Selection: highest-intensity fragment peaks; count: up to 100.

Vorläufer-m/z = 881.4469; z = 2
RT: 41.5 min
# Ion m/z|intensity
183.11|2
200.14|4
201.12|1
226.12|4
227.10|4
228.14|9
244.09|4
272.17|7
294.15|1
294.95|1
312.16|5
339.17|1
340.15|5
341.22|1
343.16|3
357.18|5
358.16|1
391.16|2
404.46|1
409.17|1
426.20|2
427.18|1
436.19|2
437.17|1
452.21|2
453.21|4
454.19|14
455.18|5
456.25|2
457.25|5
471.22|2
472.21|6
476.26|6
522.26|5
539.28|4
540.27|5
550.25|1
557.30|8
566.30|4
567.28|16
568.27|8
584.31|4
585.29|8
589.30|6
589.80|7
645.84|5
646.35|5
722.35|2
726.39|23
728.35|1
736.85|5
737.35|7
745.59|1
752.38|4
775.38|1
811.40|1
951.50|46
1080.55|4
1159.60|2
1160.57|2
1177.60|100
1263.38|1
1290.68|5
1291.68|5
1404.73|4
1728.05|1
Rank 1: ENLNLPEPQPATGQPR at M+1
Match confidence: 90%
Calculated mass: 1759.8853 Da
Source protein: Protocadherin-12 (PCDH12, Q9NPG4)
Location: 861-876
Protein's organism: Homo sapiens
Fragment matches:
200.14  int NL-CO
226.12  int PQ
227.10  int PE
228.14  int NL
244.09  b_2
272.17  y_2
339.17  b_3-H2O
340.15  b_3-NH3
341.22  int LNL
357.18  b_3
452.21  int PEPQ
453.21  b_4-H2O
454.19  b_4-NH3
457.25  y_4
471.22  b_4
476.26  y_9^2
566.30  b_5-H2O
567.28  b_5-NH3
584.31  b_5
589.30  y_11^2
589.80  y_11^2 M+1
645.84  y_12^2
646.35  y_12^2 M+1
726.39  y_7
951.50  y_9
1080.55  y_10
1159.60  y_11-H2O
1160.57  y_11-NH3
1177.60  y_11
1290.68  y_12
1291.68  y_12 M+1
1404.73  y_13

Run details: Sample: Homo sapiens. Cleaved with trypsin. Method used for fragmentation: HCD.